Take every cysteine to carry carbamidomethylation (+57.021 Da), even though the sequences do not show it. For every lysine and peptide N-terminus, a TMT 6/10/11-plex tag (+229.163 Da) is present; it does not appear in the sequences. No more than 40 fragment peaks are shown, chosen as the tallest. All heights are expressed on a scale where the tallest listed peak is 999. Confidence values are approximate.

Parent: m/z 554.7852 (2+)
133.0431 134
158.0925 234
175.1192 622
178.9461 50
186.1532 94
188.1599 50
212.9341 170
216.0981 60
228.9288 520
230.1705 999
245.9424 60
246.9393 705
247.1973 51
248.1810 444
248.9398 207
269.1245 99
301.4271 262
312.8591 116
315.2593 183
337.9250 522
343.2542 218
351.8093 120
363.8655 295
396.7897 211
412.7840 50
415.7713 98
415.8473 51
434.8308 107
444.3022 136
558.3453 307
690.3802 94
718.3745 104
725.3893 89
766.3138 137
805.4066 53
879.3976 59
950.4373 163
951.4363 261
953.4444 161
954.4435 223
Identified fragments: y1 +R 175.1192, y6 766.3138, b1 +I 343.2542, b2 +T 444.3022, b3 +N 558.3453, b4 +C 718.3745, b5 +S 805.4066, y1-NH3 158.0925, a1 315.2593, a4 690.3802, imm C(cam) 133.0431, tag ion 230.1705
Peptide candidates:
* ITNCSER: 0.99
Modifications: only the fixed ones | Molecular formula: C41[13C]4H78N13[15N]O16S | Share of listed intensity explained: 38% | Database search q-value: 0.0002 | Protein's organism: Mus musculus | Observed mass: 1107.556 Da | Residues whose order the peaks leave open: none

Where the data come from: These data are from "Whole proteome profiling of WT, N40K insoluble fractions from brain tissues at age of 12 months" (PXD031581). Sample: Mus musculus. Conditions of this sample: run type: fraction series; material: hippocampus; time: 12 months of age; extract: RIPA-insoluble fraction (8 M urea, 2% SDS); tmt mix: wild type and N40K transgenic; fraction: 35. The protease used was trypsin. The fragmentation method was HCD, and the measurements were made on Q Exactive HF.